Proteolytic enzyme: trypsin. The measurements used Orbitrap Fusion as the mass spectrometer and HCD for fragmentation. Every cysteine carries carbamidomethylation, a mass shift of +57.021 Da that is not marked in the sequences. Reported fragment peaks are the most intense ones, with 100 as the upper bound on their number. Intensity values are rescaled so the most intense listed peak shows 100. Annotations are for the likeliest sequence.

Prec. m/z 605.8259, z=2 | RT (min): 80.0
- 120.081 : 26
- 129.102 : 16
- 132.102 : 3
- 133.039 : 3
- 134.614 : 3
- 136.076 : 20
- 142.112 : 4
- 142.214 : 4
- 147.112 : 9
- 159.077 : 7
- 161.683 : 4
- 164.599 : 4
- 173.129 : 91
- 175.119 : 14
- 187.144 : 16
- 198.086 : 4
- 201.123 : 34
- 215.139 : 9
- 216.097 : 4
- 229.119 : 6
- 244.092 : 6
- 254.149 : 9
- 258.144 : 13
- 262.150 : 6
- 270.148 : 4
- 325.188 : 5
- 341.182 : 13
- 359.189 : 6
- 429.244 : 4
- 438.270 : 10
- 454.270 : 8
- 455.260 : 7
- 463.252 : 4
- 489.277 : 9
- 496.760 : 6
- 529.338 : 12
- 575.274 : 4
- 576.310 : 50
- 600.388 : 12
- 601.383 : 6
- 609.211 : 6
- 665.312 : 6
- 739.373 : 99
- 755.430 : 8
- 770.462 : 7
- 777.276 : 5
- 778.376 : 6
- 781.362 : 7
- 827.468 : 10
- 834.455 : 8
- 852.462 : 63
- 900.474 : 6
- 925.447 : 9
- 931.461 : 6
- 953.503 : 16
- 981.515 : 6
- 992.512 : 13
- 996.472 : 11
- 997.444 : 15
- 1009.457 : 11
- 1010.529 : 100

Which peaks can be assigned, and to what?
y1 +R at 175.119 | y2 +S at 262.150 | y4 +QV at 489.277 | y5 +S at 576.310 | y6 +Y at 739.373 | y7 +L at 852.462 | y8 +T at 953.503 | y9 +G at 1010.529 | b2 +SL at 201.123 | b3 +G at 258.144 | b4 +T at 359.189 | y9-H2O at 992.512 | y9-H2O++ at 496.760 | b4-H2O at 341.182 | b5-H2O at 454.270 | a2 at 173.129 | int(GT) at 159.077 | int(TL-CO) at 187.144 | int(SQ-H2O) at 198.086 | int(TL) at 215.139 | int(SQ) at 216.097 | imm(Y) at 136.076

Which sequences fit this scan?
SLGTLYSQVSR
Certainty: 99%
Other contenders: none close

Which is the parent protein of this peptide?
AP-4 complex accessory subunit RUSC1 (RUSC1, Q9BVN2), residues 575 to 585.

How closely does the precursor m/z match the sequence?
Calculated m/z: 605.8250; error: +1.6 ppm.

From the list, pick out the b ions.
b2, b3 and b4.